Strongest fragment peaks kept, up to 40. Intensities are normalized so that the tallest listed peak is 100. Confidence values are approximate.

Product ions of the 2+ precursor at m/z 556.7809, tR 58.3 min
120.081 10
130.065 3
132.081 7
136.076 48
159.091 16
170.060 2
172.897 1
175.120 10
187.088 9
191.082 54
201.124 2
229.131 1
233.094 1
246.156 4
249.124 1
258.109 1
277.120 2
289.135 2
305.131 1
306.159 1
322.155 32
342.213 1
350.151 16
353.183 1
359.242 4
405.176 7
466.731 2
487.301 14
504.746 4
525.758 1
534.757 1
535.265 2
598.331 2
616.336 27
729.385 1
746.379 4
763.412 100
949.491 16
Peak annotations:
immonium F	120.08
immonium Y	136.08
immonium W	159.09
y1	175.12
y2-NH3	229.13
y2	246.16
internal FE-CO	249.12
internal EQ	258.11
internal FE	277.12
a2	322.16
y3-NH3	342.21
b2	350.15
y3	359.24
internal FEQ	405.18
y7-NH3^2	466.73
y4	487.30
y5-H2O	598.33
y5	616.34
y6-NH3	746.38
y6	763.41
y7	949.49
Sequence: YWFEQIAR
ID confidence: 99%
Calculated mass: 1111.5451 Da | Precursor mass error: +1.9 ppm | Explained intensity: 77% | Neutral mass: 1111.547 Da | Order not shown by the fragments: none

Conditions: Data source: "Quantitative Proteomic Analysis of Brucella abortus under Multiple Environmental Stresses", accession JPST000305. Species of origin: Brucella abortus. Sample details: strain: 104-M; material: cells. Proteins were subjected to digestion with trypsin. Instrument used: Q Exactive.